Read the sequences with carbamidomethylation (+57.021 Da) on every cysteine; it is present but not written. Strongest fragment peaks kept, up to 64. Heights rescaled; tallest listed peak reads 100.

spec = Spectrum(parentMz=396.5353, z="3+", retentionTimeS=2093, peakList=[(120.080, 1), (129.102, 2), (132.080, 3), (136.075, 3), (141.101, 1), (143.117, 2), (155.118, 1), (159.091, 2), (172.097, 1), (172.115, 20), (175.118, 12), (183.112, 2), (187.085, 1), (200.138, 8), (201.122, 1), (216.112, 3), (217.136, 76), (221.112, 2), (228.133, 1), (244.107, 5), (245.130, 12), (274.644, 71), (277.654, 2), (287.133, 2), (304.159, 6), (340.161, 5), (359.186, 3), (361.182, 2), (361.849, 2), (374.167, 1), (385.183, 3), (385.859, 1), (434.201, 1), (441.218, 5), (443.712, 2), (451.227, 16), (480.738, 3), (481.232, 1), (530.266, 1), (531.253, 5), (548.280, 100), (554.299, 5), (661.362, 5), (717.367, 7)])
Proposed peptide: NLGWYLHER
Est. probability: 99%
Lower-ranked matches: n/a
Modifications: none; Elemental formula: C55H78N16O14; Calculated monoisotopic mass: 1186.5883 Da; Mass error: -3.6 ppm; Share of listed intensity explained: 15%; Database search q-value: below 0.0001; Observed mass: 1186.584 Da
Peak identities: y1 (175.118), y2 (304.159), y3 (441.218), y3^2+ (221.112), y4 (554.299), y4^2+ (277.654), y5 (717.367), y5^2+ (359.186), y7^2+ (480.738), b2 (228.133), y2-NH3 (287.133), y6-NH3^2+ (443.712), a2 (200.138), immonium Y (136.075), immonium W (159.091)

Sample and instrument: The sample originates from Caenorhabditis elegans. Peptides were produced with trypsin as the protease. Run on Orbitrap Exploris 480, fragmented with HCD.